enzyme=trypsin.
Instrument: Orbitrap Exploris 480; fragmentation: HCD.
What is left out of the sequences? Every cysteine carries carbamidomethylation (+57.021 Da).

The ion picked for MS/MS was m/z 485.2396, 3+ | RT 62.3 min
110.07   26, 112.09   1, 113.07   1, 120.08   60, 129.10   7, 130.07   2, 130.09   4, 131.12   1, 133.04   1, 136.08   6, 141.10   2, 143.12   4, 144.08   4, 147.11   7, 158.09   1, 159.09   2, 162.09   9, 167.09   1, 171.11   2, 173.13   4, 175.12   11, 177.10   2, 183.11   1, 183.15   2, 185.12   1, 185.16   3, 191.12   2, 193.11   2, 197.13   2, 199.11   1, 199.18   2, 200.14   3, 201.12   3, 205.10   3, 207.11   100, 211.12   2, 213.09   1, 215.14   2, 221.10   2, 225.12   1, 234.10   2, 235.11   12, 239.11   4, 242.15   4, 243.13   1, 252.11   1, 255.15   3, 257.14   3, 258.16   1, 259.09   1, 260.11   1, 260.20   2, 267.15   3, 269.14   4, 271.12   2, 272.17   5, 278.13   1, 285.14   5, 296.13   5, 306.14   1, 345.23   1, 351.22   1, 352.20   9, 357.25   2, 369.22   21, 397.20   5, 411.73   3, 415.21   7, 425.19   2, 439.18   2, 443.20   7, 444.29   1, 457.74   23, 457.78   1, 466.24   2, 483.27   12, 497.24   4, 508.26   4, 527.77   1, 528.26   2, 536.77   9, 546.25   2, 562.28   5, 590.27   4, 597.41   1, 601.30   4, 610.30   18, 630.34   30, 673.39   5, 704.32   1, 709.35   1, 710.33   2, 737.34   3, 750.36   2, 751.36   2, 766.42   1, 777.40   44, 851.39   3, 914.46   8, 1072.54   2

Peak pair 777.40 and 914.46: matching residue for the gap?
The peaks are 137.06 apart, matching histidine (H) with residue mass 137.06.

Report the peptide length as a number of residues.
Peptide length = 12 residues.

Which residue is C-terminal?
Arginine (R)

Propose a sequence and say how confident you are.
SFFGTHFFNPPR [near certain, 99%]

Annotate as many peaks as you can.
- 110.07: Imm-H
- 112.09: Imm-R-NH3
- 120.08: Imm-F
- 158.09: y1-NH3+
- 175.12: y1+
- 177.10: internal FG-CO
- 185.12: y3++
- 205.10: internal FG
- 207.11: a2+
- 211.12: internal TH-CO
- 221.10: internal TH-H2O
- 235.11: b2+
- 239.11: internal TH
- 255.15: y2-NH3+
- 257.14: internal HF-CO
- 272.17: y2+
- 278.13: internal GTH-H2O
- 285.14: internal HF
- 296.13: internal GTH
- 306.14: internal FGT
- 351.22: y3-H2O+
- 352.20: y3-NH3+
- 369.22: y3+
- 443.20: internal FGTH
- 457.74: y7++
- 466.24: y4-NH3+
- 483.27: y4+
- 508.26: y8++
- 527.77: y9-H2O++
- 528.26: y9-NH3++
- 536.77: y9++
- 546.25: internal HFFN
- 601.30: y10-H2O++
- 610.30: y10++
- 630.34: y5+
- 777.40: y6+
- 914.46: y7+
- 1072.54: y9+

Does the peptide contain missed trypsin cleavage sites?
Missed cleavages: none.

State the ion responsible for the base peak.
At m/z 207.11: a2+, corresponding to the first 2 residues (SF), charge 1+, minus CO.